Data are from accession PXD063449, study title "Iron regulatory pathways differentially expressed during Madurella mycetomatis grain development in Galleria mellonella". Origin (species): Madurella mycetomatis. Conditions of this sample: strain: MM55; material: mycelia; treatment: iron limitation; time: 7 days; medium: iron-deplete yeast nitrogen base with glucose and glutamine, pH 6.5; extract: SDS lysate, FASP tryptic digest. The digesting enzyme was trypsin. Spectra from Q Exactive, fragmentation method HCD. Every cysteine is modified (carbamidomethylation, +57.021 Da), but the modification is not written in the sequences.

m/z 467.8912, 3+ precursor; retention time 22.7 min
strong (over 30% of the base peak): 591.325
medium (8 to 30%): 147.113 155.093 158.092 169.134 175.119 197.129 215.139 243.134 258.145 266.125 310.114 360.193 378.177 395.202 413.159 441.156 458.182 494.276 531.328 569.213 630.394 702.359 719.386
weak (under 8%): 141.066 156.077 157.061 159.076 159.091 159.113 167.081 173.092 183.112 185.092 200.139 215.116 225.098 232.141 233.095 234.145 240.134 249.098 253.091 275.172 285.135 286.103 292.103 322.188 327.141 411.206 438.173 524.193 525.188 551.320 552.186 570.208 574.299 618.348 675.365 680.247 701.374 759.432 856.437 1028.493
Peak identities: 158.092 [y1-NH3], 169.134 [internal-PV-CO], 175.119 [y1], 197.129 [internal-PV], 215.116 [y2-NH3], 215.139 [a2], 225.098 [internal-DH-CO], 232.141 [y2], 243.134 [b2], 253.091 [internal-DH], 266.125 [internal-HQ], 310.114 [internal-GDH], 360.193 [y6²⁺], 378.177 [y3-NH3], 395.202 [y3], 438.173 [internal-GDHQ], 441.156 [internal-MGDH], 494.276 [y4], 574.299 [y5-NH3], 591.325 [y5], 702.359 [y6-NH3], 719.386 [y6], 856.437 [y7], 1028.493 [y9]
Ranking: {"IEMGDHQPVYGR": "99%"}
PTMs: none; Molecular formula: C60H92N18O19S; Calculated monoisotopic mass: 1400.6507 Da; Share of listed intensity explained: 58%; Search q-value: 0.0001; Protein's organism: Madurella mycetomatis; Observed mass: 1400.652 Da; Stretches of unproven order: I1-E2, G4-D5